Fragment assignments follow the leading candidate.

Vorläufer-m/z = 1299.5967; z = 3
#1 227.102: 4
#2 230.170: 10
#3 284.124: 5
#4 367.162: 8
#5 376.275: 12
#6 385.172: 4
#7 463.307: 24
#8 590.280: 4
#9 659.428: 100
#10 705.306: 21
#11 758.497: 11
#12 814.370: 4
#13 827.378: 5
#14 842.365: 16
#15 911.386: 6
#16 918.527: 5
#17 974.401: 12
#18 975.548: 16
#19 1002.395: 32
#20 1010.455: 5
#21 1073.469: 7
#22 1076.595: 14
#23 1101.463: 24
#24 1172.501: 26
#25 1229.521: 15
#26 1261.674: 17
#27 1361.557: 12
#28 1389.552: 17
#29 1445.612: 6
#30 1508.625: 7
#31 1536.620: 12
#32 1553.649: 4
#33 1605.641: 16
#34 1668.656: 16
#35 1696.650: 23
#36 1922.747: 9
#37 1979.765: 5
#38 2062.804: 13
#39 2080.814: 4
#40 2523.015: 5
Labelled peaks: 227.102 [int. PE], 230.170 [tag ion], 284.124 [int. PEG], 376.275 [y1], 385.172 [int. PEGT], 463.307 [y2], 590.280 [b3], 659.428 [y4], 705.306 [b4], 758.497 [y5], 814.370 [a5], 842.365 [b5], 918.527 [y6], 974.401 [a6], 975.548 [y7], 1002.395 [b6], 1073.469 [a7], 1076.595 [y8], 1101.463 [b7], 1172.501 [b8], 1229.521 [b9], 1261.674 [y10], 1361.557 [a10], 1389.552 [b10], 1508.625 [a11], 1536.620 [b11], 1668.656 [a12], 1696.650 [b12], 1922.747 [b14], 1979.765 [b15], 2062.804 [b16-18], 2080.814 [b16], 2523.015 [b20]
Peptide matches: {"[TMT6plex]-AC[Carbamidomethyl]EDHC[Carbamidomethyl]VAGC[Carbamidomethyl]FC[Carbamidomethyl]PEGTVLDDIGQTGC[Carbamidomethyl]VPVSK[TMT6plex]": "very strong"}
Mods: a TMT 6/10/11-plex tag on the N-terminus, carbamidomethylation on C2, carbamidomethylation on C6, carbamidomethylation on C10, carbamidomethylation on C12, carbamidomethylation on C26 and a TMT 6/10/11-plex tag on K31 | Monoisotopic mass: 3895.7713 Da | Matched intensity: 91% | Bond coverage: 22 of 30 | Protein match: Mucin-5AC (MUC5AC, P98088) | Residues: 363-393 | Measured neutral mass: 3895.768 Da | Residues the ladder does not order: A1-E3, P13-E14, V17-D20, G22-Q23, P28-V29

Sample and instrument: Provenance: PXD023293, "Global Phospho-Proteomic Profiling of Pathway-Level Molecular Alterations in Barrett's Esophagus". Material from Homo sapiens was analysed. The enzyme used for digestion was trypsin. Analysis was carried out on Q Exactive HF-X. Peaks come from MaxQuant's processed lists, in which most multiply charged fragments are given as 1+.